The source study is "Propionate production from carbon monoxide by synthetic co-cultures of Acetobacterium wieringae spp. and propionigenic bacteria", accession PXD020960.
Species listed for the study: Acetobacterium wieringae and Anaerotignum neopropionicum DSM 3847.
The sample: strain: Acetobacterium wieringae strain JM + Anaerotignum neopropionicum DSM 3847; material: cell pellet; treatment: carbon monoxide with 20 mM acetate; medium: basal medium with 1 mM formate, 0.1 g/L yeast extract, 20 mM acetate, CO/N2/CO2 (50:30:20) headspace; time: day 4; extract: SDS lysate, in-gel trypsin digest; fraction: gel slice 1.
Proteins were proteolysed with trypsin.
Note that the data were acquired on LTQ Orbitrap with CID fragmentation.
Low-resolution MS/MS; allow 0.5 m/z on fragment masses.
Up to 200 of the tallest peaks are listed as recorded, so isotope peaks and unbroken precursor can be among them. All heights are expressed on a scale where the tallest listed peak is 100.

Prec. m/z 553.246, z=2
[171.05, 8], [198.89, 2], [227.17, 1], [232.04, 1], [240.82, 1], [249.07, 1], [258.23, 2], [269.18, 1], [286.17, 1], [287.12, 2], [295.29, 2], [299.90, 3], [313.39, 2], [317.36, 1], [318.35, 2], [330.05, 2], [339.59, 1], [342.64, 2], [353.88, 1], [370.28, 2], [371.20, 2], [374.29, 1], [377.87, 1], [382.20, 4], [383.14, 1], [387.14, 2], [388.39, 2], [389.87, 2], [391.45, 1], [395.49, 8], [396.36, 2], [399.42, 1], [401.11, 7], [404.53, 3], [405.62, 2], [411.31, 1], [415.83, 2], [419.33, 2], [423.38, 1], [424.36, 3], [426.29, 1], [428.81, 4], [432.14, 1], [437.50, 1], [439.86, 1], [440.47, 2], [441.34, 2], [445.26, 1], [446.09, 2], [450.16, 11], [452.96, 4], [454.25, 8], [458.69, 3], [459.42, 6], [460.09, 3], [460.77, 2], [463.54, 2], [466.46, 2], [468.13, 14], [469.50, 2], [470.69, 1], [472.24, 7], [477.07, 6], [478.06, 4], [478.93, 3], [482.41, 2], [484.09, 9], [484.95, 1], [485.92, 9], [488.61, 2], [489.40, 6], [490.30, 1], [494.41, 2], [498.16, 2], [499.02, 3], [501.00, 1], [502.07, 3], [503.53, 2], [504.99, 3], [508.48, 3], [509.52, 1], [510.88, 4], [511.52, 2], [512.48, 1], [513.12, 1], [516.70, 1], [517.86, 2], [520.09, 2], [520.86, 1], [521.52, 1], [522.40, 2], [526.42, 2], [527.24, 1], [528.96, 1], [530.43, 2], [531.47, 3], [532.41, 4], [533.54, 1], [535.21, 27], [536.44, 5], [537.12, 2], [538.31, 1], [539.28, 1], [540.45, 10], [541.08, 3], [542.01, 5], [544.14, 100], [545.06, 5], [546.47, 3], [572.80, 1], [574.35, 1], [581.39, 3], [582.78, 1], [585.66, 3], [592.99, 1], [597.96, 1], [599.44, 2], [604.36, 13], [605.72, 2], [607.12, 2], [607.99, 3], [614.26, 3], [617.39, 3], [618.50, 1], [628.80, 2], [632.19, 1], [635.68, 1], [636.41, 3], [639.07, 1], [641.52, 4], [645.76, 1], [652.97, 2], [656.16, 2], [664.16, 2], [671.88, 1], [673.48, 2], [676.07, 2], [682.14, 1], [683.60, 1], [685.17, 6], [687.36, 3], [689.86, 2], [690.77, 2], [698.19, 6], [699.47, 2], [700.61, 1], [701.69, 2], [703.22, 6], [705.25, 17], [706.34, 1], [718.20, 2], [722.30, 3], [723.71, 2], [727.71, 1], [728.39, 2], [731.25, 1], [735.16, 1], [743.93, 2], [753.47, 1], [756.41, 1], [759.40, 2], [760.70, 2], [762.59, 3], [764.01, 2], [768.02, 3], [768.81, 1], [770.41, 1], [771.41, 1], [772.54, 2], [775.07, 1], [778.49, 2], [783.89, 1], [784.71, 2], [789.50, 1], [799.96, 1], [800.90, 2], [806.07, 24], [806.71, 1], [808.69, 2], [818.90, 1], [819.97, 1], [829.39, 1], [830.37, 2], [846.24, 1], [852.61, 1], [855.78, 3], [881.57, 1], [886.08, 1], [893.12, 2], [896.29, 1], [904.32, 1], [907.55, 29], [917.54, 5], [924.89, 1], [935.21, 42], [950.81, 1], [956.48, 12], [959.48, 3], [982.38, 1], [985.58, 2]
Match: AVETTDTTHM
Reliability: 0.99
PTMs: none; Theoretical neutral mass: 1104.4757 Da; Bonds covered: 6 of 9; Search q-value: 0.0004; Taxon: Acetobacterium wieringae
Marked peaks: [(171.05, "b2"), (287.12, "y2"), (401.11, "b4"), (468.13, "y8++"), (484.09, "b5-H2O"), (484.95, "b5-H2O isotope"), (544.14, "parent-H2O++"), (604.36, "y5"), (705.25, "y6"), (706.34, "y6 isotope"), (806.07, "y7"), (935.21, "y8"), (956.48, "b9")]